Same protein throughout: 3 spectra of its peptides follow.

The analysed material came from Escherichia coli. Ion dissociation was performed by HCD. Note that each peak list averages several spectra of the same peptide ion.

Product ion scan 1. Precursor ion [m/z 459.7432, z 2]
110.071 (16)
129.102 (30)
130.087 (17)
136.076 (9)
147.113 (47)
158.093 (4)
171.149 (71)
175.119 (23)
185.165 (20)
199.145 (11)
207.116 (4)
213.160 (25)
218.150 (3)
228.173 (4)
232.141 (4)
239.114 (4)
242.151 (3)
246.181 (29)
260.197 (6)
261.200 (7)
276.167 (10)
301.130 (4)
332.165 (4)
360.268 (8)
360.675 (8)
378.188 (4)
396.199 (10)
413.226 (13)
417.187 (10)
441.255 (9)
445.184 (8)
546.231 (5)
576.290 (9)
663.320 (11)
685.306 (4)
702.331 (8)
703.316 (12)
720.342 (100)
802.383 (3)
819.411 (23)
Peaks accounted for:
* 175.12 = y1
* 276.17 = y2
* 413.23 = y3
* 576.29 = y4
* 663.32 = y5
* 332.17 = y5++
* 720.34 = y6
* 360.68 = y6++
* 819.41 = y7
* 199.15 = b2
* 158.09 = y1-NH3
* 396.20 = y3-NH3
* 702.33 = y6-H2O
* 703.32 = y6-NH3
* 802.38 = y7-NH3
* 171.15 = a2
* 228.17 = a3
* 239.11 = int HT
* 301.13 = int YH
* 445.18 = int GSYH
* 110.07 = H immonium
* 136.08 = Y immonium
Interpretation: VVGSYHTR (0.99)

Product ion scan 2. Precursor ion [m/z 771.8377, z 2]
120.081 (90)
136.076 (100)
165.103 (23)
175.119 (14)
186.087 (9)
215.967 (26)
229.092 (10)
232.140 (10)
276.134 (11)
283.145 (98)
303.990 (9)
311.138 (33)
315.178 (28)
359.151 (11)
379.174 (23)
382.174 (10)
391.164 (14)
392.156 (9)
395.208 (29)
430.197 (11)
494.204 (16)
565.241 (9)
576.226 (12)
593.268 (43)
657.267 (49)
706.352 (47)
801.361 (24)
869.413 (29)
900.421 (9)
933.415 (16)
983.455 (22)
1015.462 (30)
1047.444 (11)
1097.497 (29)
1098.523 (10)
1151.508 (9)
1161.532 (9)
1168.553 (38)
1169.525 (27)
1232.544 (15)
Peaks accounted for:
* 175.12 = y1
* 232.14 = y2
* 379.17 = y3
* 494.20 = y4
* 657.27 = y5
* 933.42 = y7
* 1047.44 = y8
* 1232.54 = y10
* 311.14 = b2
* 382.17 = b3
* 315.18 = y3-CH4SO
* 593.27 = y5-CH4SO
* 706.35 = y6-CH4SO
* 869.41 = y7-CH4SO
* 983.46 = y8-CH4SO
* 1097.50 = y9-CH4SO
* 1168.55 = y10-CH4SO
* 283.15 = a2
* 186.09 = int AN
* 229.09 = int NN
* 392.16 = int NNY
* 120.08 = F immonium
* 136.08 = Y immonium
Interpretation: YFANNYIYDM(+15.99)GR (0.99)

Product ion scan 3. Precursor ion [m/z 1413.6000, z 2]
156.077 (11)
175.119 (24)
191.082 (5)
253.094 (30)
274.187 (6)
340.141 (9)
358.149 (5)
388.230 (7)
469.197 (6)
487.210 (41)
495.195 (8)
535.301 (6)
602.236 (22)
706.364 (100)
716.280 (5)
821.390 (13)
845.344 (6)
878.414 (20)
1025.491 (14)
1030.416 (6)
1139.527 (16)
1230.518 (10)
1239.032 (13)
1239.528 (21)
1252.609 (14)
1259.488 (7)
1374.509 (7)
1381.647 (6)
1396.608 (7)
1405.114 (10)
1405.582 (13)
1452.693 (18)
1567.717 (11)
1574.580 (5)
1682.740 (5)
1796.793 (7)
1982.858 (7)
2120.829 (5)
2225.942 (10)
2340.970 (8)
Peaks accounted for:
* 175.12 = y1
* 274.19 = y2
* 388.23 = y3
* 535.30 = y4
* 706.36 = y6
* 821.39 = y7
* 878.41 = y8
* 1025.49 = y9
* 1139.53 = y10
* 1252.61 = y11
* 1381.65 = y12
* 1452.69 = y13
* 1567.72 = y14
* 1682.74 = y15
* 1796.79 = y16
* 1982.86 = y17
* 1239.03 = y22++
* 487.21 = b3
* 602.24 = b4
* 716.28 = b6
* 1030.42 = b8
* 1259.49 = b10
* 1374.51 = b11
* 1574.58 = b13
* 2120.83 = b18
* 1230.52 = y22-NH3++
* 469.20 = b3-H2O
* 253.09 = int HD
* 1239.53 = y22++ 13C
Interpretation: YWHDGGQWNDDAELNFGN(+0.98)GNFNVR (0.99)

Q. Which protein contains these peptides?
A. Nucleoside-specific channel-forming protein Tsx (tsx, P0A927).

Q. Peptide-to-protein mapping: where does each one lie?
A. VVGSYHTR (41-48), YFANNYIYDMGR (125-136), YWHDGGQWNDDAELNFGNGNFNVR (257-280).

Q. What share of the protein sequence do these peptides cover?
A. 44 of 294 residues; coverage 15%.